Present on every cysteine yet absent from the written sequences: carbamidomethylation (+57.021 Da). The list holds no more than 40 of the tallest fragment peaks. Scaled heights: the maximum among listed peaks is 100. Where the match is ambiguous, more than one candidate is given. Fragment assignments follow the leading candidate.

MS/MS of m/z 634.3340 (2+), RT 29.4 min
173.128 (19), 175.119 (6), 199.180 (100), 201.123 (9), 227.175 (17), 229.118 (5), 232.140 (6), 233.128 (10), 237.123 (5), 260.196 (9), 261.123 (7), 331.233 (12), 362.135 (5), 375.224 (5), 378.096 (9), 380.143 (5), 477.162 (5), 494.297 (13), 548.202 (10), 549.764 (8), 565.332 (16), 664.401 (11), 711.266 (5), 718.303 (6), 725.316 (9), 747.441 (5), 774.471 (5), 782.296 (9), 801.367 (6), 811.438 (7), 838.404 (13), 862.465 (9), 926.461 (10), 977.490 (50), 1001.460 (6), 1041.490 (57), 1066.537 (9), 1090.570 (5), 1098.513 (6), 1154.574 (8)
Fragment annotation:
199.180: a2
201.123: internal-ID-CO
227.175: b2
229.118: internal-ID
260.196: y2
331.233: y3
362.135: internal-DM(ox)V
378.096: internal-DDM(ox)
477.162: internal-DDM(ox)V
494.297: y4
565.332: y5
664.401: y6
747.441: y7-CH4SO
811.438: y7
862.465: y8-CH4SO
926.461: y8
977.490: y9-CH4SO
1041.490: y9
1090.570: y10-CH4SO
1154.574: y10
Candidate: LIDDM(ox)VAYALK [near certain]
PTMs: oxidation on M5
Molecular formula: C57H94N12O18S
Calculated mass: 1266.6530 Da
Explained intensity: 70%
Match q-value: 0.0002
Looks chimeric with: GIPYLNTYDGR [z=2] - y1 175.119, y2 232.140, y6 725.316, y7 838.404, y8 1001.460, y9 1098.513

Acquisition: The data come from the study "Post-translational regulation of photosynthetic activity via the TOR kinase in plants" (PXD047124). Taxon: Nicotiana benthamiana. Conditions of this sample: material: leaf; treatment: biotin labelling; time: 30 min; extract: streptavidin enrichment of biotinylated proteins. Digestion protease: trypsin. Precursors were fragmented using HCD; instrument: Q Exactive.